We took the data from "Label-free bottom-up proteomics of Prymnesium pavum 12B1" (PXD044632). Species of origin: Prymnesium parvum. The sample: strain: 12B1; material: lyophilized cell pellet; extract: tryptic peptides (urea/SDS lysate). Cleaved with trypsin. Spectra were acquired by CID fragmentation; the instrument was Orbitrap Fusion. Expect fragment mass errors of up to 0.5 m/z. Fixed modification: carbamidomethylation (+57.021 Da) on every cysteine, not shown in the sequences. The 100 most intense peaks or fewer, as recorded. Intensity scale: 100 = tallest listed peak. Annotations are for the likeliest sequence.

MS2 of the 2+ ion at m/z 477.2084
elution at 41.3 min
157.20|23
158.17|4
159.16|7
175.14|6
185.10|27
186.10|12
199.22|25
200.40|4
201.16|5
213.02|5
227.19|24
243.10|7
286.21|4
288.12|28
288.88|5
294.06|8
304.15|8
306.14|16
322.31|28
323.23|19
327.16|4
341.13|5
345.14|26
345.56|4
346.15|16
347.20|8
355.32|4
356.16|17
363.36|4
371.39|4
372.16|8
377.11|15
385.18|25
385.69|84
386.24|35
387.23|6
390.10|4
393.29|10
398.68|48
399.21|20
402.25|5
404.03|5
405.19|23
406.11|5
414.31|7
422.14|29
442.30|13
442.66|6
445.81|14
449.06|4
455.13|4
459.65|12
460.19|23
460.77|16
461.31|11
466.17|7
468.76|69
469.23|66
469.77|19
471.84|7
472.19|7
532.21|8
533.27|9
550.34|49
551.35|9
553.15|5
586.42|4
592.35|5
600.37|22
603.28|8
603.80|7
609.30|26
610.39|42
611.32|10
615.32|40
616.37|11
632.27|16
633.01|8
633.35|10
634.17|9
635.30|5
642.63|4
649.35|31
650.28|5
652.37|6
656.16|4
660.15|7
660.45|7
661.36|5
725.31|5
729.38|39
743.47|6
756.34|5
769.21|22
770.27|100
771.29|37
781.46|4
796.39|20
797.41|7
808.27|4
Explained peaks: y1 = 175.14 | y2 = 322.31 | y5 = 609.30 | y6 = 769.21 | b2 = 185.10 | b3 = 345.14 | b4 = 402.25 | b6 = 632.27 | y2-H2O = 304.15 | b3-H2O = 327.16 | a2 or y1-H2O = 157.20
Putative IDs:
#1 AICGDDFR [85%]
Mass error: -5.3 ppm; Cleavages seen: 5 of 7; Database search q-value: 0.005; Protein: 4-hydroxy-tetrahydrodipicolinate synthase (AB1Y20_006265, A0AB34J250); Organism: Prymnesium parvum; Observed mass: 952.402 Da